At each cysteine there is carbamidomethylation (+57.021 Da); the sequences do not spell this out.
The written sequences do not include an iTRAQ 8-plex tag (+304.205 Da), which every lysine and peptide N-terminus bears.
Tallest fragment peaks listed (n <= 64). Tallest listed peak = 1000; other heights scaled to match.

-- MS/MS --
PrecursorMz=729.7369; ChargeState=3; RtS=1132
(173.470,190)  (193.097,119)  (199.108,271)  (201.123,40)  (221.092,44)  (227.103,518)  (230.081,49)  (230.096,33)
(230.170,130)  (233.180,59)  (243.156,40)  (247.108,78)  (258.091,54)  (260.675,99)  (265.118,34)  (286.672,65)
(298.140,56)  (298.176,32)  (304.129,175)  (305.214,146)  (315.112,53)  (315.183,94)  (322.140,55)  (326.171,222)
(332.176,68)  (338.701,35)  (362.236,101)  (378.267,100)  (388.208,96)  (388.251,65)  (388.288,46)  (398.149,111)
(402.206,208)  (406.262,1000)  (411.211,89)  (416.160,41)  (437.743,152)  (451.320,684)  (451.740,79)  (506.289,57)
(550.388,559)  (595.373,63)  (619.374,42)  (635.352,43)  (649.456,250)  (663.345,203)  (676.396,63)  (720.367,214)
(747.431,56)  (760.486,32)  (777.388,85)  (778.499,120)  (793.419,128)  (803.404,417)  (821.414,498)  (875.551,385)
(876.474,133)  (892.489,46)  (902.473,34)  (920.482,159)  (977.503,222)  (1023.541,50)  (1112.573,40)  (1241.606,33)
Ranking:
1) TPCGTVGYTAPEVVK 99%
Modified residues: only the fixed ones
Molecular formula: C83[13C]14H159N23[15N]2O29S
Mass error: +1.0 ppm
Backbone bonds with an ion: 12 of 14
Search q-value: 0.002
Observed mass: 2186.189 Da
Fragment ions:
m/z 193.10: internal GY-28
m/z 199.11: internal PE-28
m/z 201.12: internal TV
m/z 221.09: internal GY
m/z 227.10: internal PE
m/z 230.10: internal PC-28
m/z 247.11: internal YT-18
m/z 258.09: internal PC
m/z 265.12: internal YT
m/z 298.14: internal APE
m/z 304.13: internal GYT-18
m/z 305.21: intact tag
m/z 315.11: internal PCG
m/z 322.14: internal GYT
m/z 326.17: internal PEV
m/z 378.27: a1
m/z 406.26: b1
m/z 416.16: internal PCGT
m/z 451.32: y1
m/z 550.39: y2
m/z 635.35: a3
m/z 649.46: y3
m/z 663.35: b3
m/z 720.37: b4
m/z 760.49: y4-18
m/z 778.50: y4
m/z 793.42: a5
m/z 803.40: b5-18
m/z 821.41: b5
m/z 875.55: y5
m/z 892.49: a6
m/z 902.47: b6-18
m/z 920.48: b6
m/z 977.50: b7
m/z 1241.61: b9

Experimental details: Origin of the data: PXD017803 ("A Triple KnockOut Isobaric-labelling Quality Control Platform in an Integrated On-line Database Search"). The sample was sourced from Saccharomyces cerevisiae. Proteolytic enzyme: trypsin. Precursors were fragmented using HCD.